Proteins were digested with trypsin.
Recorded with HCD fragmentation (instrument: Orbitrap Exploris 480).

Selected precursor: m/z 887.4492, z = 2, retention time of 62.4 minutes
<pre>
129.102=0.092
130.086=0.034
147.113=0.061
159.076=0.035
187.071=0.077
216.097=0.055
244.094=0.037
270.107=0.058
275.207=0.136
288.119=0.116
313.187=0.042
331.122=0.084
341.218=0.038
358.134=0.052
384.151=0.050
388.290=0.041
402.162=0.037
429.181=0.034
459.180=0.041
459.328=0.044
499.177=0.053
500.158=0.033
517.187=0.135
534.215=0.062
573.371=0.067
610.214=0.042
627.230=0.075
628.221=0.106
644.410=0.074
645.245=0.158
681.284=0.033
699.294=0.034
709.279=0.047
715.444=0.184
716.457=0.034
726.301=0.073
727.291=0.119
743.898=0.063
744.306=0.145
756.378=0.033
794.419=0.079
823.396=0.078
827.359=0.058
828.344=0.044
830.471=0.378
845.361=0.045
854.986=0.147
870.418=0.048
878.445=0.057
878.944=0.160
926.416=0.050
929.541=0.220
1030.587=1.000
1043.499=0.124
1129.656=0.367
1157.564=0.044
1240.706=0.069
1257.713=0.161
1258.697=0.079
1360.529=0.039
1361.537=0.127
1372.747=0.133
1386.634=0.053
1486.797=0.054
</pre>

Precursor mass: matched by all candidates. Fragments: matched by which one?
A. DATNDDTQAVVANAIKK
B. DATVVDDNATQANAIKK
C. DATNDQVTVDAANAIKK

Candidate C, DATNDQVTVDAANAIKK.

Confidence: confident, 99%
Peaks accounted for:
129.102  y1-H2O
130.086  y1-NH3
147.113  y1
159.076  a2
187.071  b2
216.097  int(TN)
244.094  int(DQ)
270.107  b3-H2O
275.207  y2
288.119  b3
331.122  int(TND)
358.134  int(NDQ)
384.151  b4-H2O
388.290  y3
402.162  b4
459.180  int(TNDQ)
459.328  y4
499.177  b5-H2O
500.158  b5-NH3
517.187  b5
573.371  y5
627.230  b6-H2O
628.221  b6-NH3
644.410  y6
645.245  b6
715.444  y7
726.301  b7-H2O
727.291  b7-NH3
743.898  y14^2+
794.419  y15^2+
827.359  b8-H2O
828.344  b8-NH3
830.471  y8
845.361  b8
878.445  precursor-H2O^2+
878.944  precursor-NH3^2+
926.416  b9-H2O
929.541  y9
1030.587  y10
1129.656  y11
1257.713  y12
1372.747  y13
1486.797  y14